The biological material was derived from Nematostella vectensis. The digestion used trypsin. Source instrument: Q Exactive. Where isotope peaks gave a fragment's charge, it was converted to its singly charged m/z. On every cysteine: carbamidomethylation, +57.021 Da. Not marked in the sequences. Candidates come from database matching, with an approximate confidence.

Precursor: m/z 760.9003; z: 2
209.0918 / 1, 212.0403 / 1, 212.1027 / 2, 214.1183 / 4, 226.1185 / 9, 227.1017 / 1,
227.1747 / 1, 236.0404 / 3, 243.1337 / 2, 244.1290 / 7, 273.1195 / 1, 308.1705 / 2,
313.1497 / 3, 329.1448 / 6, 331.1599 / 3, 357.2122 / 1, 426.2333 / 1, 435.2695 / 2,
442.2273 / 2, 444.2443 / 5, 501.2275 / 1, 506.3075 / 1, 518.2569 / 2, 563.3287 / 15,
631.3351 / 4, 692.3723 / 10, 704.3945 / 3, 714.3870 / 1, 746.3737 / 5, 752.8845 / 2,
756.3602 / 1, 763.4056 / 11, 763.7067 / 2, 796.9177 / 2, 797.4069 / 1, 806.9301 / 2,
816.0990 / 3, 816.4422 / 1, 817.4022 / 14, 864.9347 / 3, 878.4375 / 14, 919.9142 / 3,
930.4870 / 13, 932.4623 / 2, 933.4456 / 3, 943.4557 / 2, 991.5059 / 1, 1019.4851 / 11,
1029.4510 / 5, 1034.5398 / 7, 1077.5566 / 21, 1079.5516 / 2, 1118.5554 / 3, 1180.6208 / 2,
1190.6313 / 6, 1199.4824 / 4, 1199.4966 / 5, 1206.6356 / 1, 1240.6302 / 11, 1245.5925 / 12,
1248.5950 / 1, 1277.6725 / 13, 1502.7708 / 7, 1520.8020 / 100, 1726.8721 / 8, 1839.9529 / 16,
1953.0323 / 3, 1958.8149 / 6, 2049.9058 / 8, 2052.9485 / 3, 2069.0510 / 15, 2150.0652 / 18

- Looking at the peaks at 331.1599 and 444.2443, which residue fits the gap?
  Gap: 113.0844 | Match: leucine or isoleucine (L/I) | Residue mass: 113.0841

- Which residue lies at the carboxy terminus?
  Lysine, K.

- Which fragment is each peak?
  518.2569 y4+
631.3351 y5+
746.3737 y6+
817.4022 y7+
930.4870 y8+
1077.5566 y9+
1190.6313 y10+
1277.6725 y11+
244.1290 b2+
331.1599 b3+
444.2443 b4+
704.3945 b6+
501.2275 y4-NH3+
226.1185 b2-H2O+
227.1017 b2-NH3+
313.1497 b3-H2O+
426.2333 b4-H2O+
1520.8020 prec+

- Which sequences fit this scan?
  1) DKSIFLADINQEK - 0.99